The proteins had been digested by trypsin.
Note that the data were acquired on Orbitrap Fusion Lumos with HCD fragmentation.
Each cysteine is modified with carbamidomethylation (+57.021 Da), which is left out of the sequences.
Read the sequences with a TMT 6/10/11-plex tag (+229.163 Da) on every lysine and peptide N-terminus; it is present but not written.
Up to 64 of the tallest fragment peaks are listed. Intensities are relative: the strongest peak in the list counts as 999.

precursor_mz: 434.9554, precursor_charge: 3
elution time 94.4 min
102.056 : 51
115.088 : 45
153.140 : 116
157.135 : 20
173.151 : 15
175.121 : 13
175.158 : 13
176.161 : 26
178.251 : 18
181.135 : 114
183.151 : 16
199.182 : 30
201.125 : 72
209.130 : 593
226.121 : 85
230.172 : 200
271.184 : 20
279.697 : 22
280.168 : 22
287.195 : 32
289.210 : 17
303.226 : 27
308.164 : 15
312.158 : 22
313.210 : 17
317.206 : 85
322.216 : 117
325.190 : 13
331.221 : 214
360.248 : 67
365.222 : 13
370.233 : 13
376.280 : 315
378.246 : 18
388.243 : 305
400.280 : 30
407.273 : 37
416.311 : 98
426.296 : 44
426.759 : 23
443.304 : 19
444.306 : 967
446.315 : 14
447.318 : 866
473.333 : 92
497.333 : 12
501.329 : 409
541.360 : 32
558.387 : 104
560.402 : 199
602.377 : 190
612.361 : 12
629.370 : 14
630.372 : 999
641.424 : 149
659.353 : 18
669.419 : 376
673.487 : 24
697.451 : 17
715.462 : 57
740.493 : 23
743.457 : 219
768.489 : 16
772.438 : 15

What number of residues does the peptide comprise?
It has 8 residues.

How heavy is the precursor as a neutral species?
1301.844 Da, i.e. (m/z − 1.00728) × 3.

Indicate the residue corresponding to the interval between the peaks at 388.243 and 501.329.
It works out to 113.086, which fits leucine or isoleucine (L/I) (residue mass 113.084).

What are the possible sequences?
1) SALELIAK - almost certain, 99%

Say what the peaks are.
| m/z | ion |
|---|---|
| 102.056 | E immonium |
| 230.172 | intact tag |
| 289.210 | a1 |
| 317.206 | b1 |
| 360.248 | a2 |
| 370.233 | b2-18 |
| 376.280 | y1 |
| 388.243 | b2 |
| 447.318 | y2 |
| 473.333 | a3 |
| 501.329 | b3 |
| 560.402 | y3 |
| 602.377 | a4 |
| 612.361 | b4-18 |
| 630.372 | b4 |
| 673.487 | y4 |
| 715.462 | a5 |
| 743.457 | b5 |

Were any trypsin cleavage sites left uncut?
The peptide contains none.